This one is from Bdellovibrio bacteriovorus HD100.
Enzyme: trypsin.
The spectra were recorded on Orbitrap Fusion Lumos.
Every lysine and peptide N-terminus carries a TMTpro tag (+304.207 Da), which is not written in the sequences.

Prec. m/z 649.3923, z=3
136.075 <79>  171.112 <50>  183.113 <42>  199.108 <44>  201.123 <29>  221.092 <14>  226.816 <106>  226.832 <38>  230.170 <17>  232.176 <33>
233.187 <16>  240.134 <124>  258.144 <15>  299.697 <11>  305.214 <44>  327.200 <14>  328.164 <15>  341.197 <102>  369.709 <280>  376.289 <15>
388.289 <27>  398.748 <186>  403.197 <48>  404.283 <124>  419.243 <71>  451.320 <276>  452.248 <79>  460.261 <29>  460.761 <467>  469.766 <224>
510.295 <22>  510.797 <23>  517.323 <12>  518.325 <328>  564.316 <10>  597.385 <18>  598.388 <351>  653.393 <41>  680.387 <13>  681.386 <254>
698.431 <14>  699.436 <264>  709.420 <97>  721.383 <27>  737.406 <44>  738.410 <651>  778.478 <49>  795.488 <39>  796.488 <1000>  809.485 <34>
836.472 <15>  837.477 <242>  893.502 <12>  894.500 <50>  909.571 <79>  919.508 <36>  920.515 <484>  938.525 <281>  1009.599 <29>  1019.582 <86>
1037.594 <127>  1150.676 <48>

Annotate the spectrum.
136.075: immonium Y; 171.112: internal-PT-CO; 183.113: internal-VT-H2O; 199.108: internal-PT; 201.123: internal-VT; 221.092: internal-YG; 240.134: internal-GVT-H2O; 258.144: internal-GVT; 299.697: y2²⁺; 305.214: cleaved tag; 376.289: a1; 398.748: y4²⁺; 404.283: b1; 451.320: y1; 518.325: b2; 598.388: y2; 653.393: a3; 681.386: b3; 699.436: y3; 721.383: b4-NH3; 738.410: b4; 778.478: y4-H2O; 796.488: y4; 809.485: a5; 837.477: b5; 909.571: y5; 920.515: b6-H2O; 938.525: b6; 1009.599: a7; 1019.582: b7-H2O; 1037.594: b7; 1150.676: b8

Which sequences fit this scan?
VNYGVTVLPTFK 0.99

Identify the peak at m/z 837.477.
That's b5 at m/z 837.477, in other words the first 5 residues (VNYGV), charge 1+.

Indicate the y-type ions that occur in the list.
y1, y2, y3, y4 and y5.